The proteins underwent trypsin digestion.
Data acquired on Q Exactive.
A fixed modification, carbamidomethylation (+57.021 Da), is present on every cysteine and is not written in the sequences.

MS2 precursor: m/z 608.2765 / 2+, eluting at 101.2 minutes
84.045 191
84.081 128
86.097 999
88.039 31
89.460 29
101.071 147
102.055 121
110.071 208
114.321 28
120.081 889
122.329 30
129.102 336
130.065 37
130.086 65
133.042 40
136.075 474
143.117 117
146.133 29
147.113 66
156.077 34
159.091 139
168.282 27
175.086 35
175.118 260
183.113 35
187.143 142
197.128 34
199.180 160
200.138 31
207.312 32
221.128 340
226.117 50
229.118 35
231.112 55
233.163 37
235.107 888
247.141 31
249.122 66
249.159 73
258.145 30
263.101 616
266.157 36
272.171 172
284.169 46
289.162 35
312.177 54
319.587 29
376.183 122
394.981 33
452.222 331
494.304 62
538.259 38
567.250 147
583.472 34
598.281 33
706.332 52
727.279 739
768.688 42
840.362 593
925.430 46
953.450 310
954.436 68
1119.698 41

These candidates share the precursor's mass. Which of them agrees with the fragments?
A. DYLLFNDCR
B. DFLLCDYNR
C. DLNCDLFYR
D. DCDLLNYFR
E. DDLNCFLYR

The answer is DFLLCDYNR, option B.

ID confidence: 99%
Matched peaks: 175.12 y1, 289.16 y2, 452.22 y3, 567.25 y4, 727.28 y5, 840.36 y6, 953.45 y7, 263.10 b2, 376.18 b3, 88.04 a1, 235.11 a2, 86.10 imm L/I, 120.08 imm F, 133.04 imm C(cam), 136.08 imm Y